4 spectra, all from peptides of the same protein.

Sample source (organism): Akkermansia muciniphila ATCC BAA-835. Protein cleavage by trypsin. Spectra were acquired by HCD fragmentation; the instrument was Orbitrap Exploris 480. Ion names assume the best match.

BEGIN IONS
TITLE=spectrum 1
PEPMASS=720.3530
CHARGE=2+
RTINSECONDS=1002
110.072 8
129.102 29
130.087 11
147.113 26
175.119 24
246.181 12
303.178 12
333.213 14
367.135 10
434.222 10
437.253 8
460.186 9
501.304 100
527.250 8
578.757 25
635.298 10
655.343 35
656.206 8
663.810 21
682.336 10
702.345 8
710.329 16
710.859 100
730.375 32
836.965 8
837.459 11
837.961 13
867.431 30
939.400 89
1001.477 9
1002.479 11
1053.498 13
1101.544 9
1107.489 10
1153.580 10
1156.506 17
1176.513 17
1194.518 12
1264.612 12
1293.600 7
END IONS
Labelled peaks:
501.304	y5
939.400	b10
655.343	y7-H2O
730.375	y8
867.431	y9
129.102	y1-H2O
147.113	y1
578.757	y12^2
663.810	y14^2
1176.513	b13-H2O
1156.506	y12
710.329	b7
333.213	y3
1053.498	y11
246.181	y2
1194.518	b13
130.087	y1-NH3
682.336	a7
635.298	y13^2
434.222	y9^2
1107.489	b12
367.135	int. HGGD
527.250	y11^2
110.072	Imm-H
1293.600	b14
Proposed peptides:
  LGICGEHGGDPASVK [99%]

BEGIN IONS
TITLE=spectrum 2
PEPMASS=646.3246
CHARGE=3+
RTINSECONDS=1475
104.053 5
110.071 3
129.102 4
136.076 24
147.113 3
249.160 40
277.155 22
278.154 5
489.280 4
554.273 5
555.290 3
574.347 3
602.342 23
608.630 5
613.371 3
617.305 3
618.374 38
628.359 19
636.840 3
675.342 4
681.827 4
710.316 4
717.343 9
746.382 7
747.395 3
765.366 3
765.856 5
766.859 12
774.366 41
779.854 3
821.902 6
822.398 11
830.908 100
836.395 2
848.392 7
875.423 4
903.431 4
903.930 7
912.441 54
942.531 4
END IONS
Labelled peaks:
830.908	y15^2
912.441	y16^2
774.366	y14^2
249.160	a2
136.076	Imm-Y
277.155	b2
822.398	b15-H2O^2
717.343	y13^2
746.382	y7
903.930	y16-NH3^2
821.902	y15-H2O^2
765.856	y14-NH3^2
554.273	y15^3
608.630	y16^3
875.423	y8
129.102	y1-H2O
681.827	y12^2
903.431	y16-H2O^2
489.280	y4
675.342	y6
765.366	y14-H2O^2
617.305	y11^2
147.113	y1
Proposed peptides:
  IYLNAERCVEAADRGEK [99%]

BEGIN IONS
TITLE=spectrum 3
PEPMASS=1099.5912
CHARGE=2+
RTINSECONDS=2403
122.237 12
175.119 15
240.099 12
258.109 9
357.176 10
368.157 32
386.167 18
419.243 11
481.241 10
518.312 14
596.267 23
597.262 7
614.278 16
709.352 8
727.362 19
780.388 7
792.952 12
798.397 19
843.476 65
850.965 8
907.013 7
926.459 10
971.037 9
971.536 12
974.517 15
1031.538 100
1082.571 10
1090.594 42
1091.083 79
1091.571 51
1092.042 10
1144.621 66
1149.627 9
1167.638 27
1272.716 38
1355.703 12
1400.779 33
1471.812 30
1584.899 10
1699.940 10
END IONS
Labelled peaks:
1031.538	y9
1091.083	precursor-NH3^2
1144.621	y10
843.476	y7
1272.716	y11
1400.779	y12
368.157	b3-H2O
1471.812	y13
1167.638	b10
596.267	b5-H2O
798.397	b7
727.362	b6
386.167	b3
614.278	b5
175.119	y1
974.517	y8
518.312	y4
971.536	y17^2 13C
1355.703	b12
240.099	b2-H2O
792.952	y14^2
419.243	y3
926.459	b8
357.176	int. QLD
481.241	b4-H2O
1584.899	y14
1149.627	b10-H2O
971.037	y17^2
258.109	b2
709.352	b6-H2O
780.388	b7-H2O
907.013	y16^2
Proposed peptides:
  EQQLDLAQKIGMPVEVIMR [99%]

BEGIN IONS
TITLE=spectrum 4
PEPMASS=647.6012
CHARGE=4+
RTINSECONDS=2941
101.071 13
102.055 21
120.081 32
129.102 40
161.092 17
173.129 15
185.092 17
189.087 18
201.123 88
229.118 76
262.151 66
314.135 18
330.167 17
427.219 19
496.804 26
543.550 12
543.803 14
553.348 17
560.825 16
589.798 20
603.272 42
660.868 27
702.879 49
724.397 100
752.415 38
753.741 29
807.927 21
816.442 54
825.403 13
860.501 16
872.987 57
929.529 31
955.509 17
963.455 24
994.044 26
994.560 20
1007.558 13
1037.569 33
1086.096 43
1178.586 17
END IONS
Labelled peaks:
724.397	y19^3
201.123	a2
229.118	b2
262.151	y2
872.987	y15^2
816.442	y14^2
702.879	y12^2
1086.096	y19^2
603.272	y5
752.415	y13^2
1037.569	y18^2
929.529	y16^2
994.044	y17^2
963.455	y8
807.927	y14-NH3^2
102.055	Imm-E
589.798	y10^2
427.219	int. PSEI
314.135	int. PSE
189.087	int. TS
185.092	int. SP
1178.586	y10
161.092	int. TS-CO
330.167	b3
101.071	Imm-Q
825.403	b8-H2O
Proposed peptides:
  VETSPSEIIQVLISKTMKPEDSR [99%]

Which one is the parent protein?
Pyruvate, phosphate dikinase (Amuc_1974, B2UNS1).

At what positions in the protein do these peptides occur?
IYLNAERCVEAADRGEK (431-447), VETSPSEIIQVLISKTMKPEDSR (534-556), EQQLDLAQKIGMPVEVIMR (672-690), LGICGEHGGDPASVK (868-882).

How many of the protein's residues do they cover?
Coverage = 74/914 residues = 8%.